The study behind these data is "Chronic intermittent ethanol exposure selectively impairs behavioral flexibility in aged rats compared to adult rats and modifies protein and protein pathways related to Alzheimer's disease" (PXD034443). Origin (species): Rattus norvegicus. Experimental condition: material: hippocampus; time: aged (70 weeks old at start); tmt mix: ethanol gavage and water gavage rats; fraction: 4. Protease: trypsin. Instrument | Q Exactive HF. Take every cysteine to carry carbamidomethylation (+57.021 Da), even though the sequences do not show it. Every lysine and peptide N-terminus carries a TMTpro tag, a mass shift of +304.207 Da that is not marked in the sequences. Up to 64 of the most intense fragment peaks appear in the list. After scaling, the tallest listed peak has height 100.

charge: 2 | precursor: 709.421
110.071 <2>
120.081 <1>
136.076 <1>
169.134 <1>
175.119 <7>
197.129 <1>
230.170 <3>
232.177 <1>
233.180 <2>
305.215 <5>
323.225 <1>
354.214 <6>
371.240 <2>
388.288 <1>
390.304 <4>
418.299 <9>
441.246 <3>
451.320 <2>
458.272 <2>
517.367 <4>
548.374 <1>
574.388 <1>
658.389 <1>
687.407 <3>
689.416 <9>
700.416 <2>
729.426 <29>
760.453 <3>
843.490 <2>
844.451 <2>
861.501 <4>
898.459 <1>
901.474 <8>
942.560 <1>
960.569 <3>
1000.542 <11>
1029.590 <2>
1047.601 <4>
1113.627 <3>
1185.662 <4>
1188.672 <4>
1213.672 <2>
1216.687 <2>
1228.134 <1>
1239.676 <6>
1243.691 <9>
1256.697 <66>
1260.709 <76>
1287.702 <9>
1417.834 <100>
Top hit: LVGDATVSPVR
Confidence: very high
Could also be: none
Modifications: only the fixed ones | Elemental formula: C56[13C]7H109N15[15N]2O19 | Source protein: D-aspartate oxidase (Ddo, D3ZDM7) | Observed mass: 1416.827 Da | Order taken from the database: P9-V10
Marked peaks: y1 (175.119) | y3 (371.240) | y4 (458.272) | y6 (658.389) | y7 (729.426) | y8 (844.451) | y9 (901.474) | y10 (1000.542) | b1 (418.299) | b2 (517.367) | b3 (574.388) | b4 (689.416) | b5 (760.453) | b6 (861.501) | b7 (960.569) | b8 (1047.601) | y3-NH3 (354.214) | y4-NH3 (441.246) | b6-H2O (843.490) | b7-H2O (942.560) | b8-H2O (1029.590) | a1 (390.304) | parent-H2O++ (700.416) | parent (1417.834) | whole tag (305.215)